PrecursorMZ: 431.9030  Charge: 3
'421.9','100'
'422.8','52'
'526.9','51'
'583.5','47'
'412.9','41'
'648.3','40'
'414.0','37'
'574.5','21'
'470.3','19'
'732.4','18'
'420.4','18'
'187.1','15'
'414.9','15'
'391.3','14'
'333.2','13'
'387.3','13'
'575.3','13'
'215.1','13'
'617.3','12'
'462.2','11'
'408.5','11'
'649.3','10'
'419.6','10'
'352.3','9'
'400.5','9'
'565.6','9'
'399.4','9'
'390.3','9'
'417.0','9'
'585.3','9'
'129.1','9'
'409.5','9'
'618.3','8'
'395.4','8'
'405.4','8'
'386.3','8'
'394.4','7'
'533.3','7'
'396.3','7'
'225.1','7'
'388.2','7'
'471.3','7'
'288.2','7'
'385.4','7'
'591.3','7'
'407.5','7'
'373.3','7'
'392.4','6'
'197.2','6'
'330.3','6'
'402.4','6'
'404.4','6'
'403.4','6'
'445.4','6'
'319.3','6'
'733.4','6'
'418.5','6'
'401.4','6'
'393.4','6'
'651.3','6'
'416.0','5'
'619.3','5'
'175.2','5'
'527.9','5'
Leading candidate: KLYADKLEADK - low, 50% / KIYADKLEADK - low, 50%
Precursor neutral mass: 1292.687 Da
Fragment annotation for the leading candidate: y3 = 333.2, y4 = 462.2, y5++ = 288.2, y6++ = 352.3, y9++ = 526.9, y10++ = 583.5, b3 = 405.4, b5 = 591.3, b7++ = 417.0, y1-H2O = 129.1, b2-NH3 = 225.1, b3-H2O = 387.3, b10++ or y10-H2O++ = 574.5

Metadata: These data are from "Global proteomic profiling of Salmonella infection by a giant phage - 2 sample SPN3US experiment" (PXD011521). Proteolytic enzyme: trypsin. The instrument in this experiment was LTQ Orbitrap Velos. Fragment m/z values are accurate only to about 0.5.